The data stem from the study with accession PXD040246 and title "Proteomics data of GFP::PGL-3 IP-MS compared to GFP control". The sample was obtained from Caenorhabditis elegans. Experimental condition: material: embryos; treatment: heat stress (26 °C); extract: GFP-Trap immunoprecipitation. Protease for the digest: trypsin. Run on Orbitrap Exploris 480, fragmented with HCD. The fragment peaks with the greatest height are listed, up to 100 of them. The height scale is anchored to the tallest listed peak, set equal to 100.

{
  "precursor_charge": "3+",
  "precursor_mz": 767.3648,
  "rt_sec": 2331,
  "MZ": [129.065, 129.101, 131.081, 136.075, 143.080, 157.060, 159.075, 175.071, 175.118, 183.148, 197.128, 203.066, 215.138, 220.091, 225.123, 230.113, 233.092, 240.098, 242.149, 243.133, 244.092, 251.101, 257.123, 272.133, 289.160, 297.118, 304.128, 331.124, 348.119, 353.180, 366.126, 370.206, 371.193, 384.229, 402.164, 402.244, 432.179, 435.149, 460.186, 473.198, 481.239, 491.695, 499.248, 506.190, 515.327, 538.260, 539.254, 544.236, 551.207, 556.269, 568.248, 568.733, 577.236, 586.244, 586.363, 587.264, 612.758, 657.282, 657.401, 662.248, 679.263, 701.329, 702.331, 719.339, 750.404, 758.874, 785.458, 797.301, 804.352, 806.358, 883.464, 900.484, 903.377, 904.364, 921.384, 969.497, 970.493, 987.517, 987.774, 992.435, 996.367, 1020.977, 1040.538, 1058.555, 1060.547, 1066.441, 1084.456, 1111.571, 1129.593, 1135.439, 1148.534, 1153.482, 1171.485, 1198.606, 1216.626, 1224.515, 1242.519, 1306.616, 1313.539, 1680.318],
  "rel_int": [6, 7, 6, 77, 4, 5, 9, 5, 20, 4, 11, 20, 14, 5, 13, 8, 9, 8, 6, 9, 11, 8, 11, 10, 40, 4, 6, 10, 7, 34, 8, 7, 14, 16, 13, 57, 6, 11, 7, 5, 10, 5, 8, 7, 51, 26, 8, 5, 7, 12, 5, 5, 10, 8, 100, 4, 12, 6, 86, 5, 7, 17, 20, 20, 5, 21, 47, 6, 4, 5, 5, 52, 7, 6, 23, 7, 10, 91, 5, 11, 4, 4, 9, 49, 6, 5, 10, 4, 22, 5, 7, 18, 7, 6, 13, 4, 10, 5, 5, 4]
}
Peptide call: ELQQGYSDYSAASDQAALLNR, 0.99
Chemical formula: C97H150N28O37 | Theoretical neutral mass: 2299.0717 Da | Error: +0.4 ppm | Matched intensity: 78% | Backbone bonds with an ion: 19 of 20 | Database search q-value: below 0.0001 | From protein: Probable arginine--tRNA ligase, cytoplasmic (rars-1, Q19825) | Residues: 6-26
Interpreted peaks:
131.081 int(SA-CO)
136.075 imm. Y
143.080 int(AA)
159.075 int(SA)
175.071 int(SD-CO)
175.118 y1
203.066 int(SD)
215.138 a2
225.123 b2-H2O
230.113 int(SAA)
233.092 int(YS-H2O)
242.149 int(LQ)
243.133 b2
244.092 int(DQ)
251.101 int(YS)
257.123 int(QQ)
272.133 y2-NH3
289.160 y2
331.124 int(SDQ)
348.119 int(YSD-H2O)
353.180 b3-H2O
366.126 int(YSD)
370.206 int(LQQ)
371.193 b3
402.244 y3
481.239 b4-H2O
499.248 b4
515.327 y4
538.260 b5-H2O
556.269 b5
586.363 y5
657.401 y6
701.329 b6-H2O
719.339 b6
785.458 y7
806.358 b7
883.464 y8-NH3
900.484 y8
903.377 b8-H2O
904.364 b8-NH3
921.384 b8
969.497 y9-H2O
970.493 y9-NH3
987.517 y9
1040.538 y10-H2O
1058.555 y10
1066.441 b9-H2O
1084.456 b9
1111.571 y11-H2O
1129.593 y11
1153.482 b10-H2O
1171.485 b10
1198.606 y12-H2O
1216.626 y12
1224.515 b11-H2O
1242.519 b11